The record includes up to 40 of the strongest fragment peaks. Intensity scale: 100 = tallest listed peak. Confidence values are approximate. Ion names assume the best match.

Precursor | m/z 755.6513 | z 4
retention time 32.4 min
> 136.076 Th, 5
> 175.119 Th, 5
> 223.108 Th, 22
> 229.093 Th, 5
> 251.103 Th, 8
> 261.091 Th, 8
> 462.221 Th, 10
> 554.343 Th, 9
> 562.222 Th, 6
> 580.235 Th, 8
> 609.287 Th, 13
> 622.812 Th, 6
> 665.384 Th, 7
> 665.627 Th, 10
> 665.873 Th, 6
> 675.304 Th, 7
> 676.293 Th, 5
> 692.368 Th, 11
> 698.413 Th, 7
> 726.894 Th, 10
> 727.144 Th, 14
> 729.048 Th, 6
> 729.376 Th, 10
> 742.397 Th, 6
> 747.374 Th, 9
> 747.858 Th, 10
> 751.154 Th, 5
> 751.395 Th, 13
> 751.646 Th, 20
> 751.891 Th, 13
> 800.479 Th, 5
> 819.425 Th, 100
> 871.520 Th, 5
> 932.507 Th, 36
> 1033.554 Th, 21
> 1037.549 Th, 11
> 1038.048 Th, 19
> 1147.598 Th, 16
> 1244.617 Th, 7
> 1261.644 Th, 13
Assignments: 175.119 (y1), 698.413 (y18^3), 726.894 (y24^4), 727.144 (y24^4 M+1), 742.397 (y13^2), 751.154 (precursor-18^4), 751.395 (precursor-17^4), 751.646 (precursor-17^4 M+1), 751.891 (precursor-17^4 M+2)
Putative IDs:
1) DMDFFRDKLVLRPSEISNSPEVIRR: low, 60%
Observed mass: 3018.576 Da
Probable co-eluting peptide: SYNNTLPIFGEEK, charge 2, m/z 756.37; its peaks: 251.103 (b2), 462.221 (y4), 580.235 (b5), 609.287 (y5), 819.425 (y7), 932.507 (y8), 1033.554 (y9), 1147.598 (y10), 1261.644 (y11)

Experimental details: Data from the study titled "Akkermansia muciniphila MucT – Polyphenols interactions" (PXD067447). The analysed material came from Akkermansia muciniphila ATCC BAA-835. Proteins were cut into peptides with trypsin. Instrument: Orbitrap Exploris 480; fragmentation: HCD.